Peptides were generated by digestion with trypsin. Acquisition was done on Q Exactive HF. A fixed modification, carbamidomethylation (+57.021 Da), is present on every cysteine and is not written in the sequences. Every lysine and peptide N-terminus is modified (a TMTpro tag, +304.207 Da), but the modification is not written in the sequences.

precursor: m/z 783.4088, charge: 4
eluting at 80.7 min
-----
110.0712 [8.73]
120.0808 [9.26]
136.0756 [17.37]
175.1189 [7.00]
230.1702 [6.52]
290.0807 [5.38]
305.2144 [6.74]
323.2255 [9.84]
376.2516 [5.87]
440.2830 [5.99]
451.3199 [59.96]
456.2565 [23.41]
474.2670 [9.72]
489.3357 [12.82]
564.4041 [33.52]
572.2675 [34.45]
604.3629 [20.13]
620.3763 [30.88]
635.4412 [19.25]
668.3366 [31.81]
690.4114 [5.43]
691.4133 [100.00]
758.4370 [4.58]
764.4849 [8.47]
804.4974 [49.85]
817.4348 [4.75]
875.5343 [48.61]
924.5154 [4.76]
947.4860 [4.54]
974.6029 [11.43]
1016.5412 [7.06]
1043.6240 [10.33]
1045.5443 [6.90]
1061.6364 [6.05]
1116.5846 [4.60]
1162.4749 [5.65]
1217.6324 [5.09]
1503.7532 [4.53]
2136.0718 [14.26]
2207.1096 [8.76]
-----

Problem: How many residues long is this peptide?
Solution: Residues: 23.

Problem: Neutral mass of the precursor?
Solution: The expression (m/z − 1.00728) × 4 evaluates to 3129.606 Da.

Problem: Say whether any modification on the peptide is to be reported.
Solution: No, there is none to report.

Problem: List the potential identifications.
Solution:
- ALMALAVSYTNTSHQQDACEALK - 99%

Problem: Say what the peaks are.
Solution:
110.0712 → imm. H
136.0756 → imm. Y
290.0807 → internal CE
305.2144 → intact tag
376.2516 → b1
451.3199 → y1
489.3357 → b2
564.4041 → y2
620.3763 → b3
635.4412 → y3
691.4133 → b4
764.4849 → y4
804.4974 → b5
875.5343 → b6
924.5154 → y5
974.6029 → b7
1043.6240 → b8-18
1061.6364 → b8
1503.7532 → y10
2136.0718 → b17
2207.1096 → b18

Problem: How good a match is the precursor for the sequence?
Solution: The m/z calculates to 783.4094, so the error is -0.7 ppm.

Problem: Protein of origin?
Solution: PEX5-related protein (Pex5l, Q925N3), residues 372 to 394.

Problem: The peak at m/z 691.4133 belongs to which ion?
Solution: Peak at m/z 691.4133, assigned b4: the first 4 residues (ALMA), charge 1+.

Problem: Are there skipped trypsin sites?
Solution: None present.